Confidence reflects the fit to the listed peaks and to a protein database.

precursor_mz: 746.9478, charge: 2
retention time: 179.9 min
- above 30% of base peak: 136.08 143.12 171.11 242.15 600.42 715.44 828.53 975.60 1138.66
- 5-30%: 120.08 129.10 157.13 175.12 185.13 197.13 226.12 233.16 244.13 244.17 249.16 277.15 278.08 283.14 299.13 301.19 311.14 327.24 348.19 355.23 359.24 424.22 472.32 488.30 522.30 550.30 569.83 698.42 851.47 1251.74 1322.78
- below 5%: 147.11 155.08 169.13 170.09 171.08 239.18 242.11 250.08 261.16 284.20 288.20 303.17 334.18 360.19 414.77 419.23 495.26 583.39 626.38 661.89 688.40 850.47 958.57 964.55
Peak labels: {"imm. F": 120.08, "imm. Y": 136.08, "a(2)": 143.12, "int. AL-CO": 157.13, "b(2)": 171.11, "y(1)": 175.12, "int. AL": 185.13, "int. FI-CO": 233.16, "b(3)": 242.15, "int. DK": 244.13, "int. LY-CO": 249.16, "int. FI": 261.16, "int. LY": 277.15, "int. YF-CO": 283.14, "int. VAL": 284.20, "y(2)": 288.20, "int. YF": 311.14, "a(4)": 327.24, "int. ALY": 348.19, "b(4)": 355.23, "y(3)": 359.24, "y(7)²⁺": 414.77, "int. LYF": 424.22, "y(4)": 472.32, "y(8)²⁺": 488.30, "int. ALYF": 495.26, "y(9)²⁺": 569.83, "y(5)-NH3": 583.39, "y(5)": 600.42, "y(10)²⁺": 626.38, "y(11)²⁺": 661.89, "y(6)-NH3": 698.42, "y(6)": 715.44, "y(7)": 828.53, "y(8)-NH3": 958.57, "y(8)": 975.60, "y(9)": 1138.66, "y(10)": 1251.74, "y(11)": 1322.78}
Top hit: AVALYFIDKLALR (almost certain)
Modified residues: none; Monoisotopic mass: 1491.8813 Da; Intensity explained: 86%; Bonds covered: 11 of 12; Residues whose order the peaks leave open: A1-V2

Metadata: Derived from Homo sapiens. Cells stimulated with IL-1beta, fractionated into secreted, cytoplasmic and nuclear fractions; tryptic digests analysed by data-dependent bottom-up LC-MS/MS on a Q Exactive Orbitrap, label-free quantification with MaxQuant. Sample details: strain: HUVEC (primary human umbilical vein endothelial cells); material: endothelial cells; treatment: interleukin 1-beta; extract: nuclear protein fraction; method: label-free DDA, Q Exactive. Digestion enzyme: trypsin. Fragmentation used: HCD.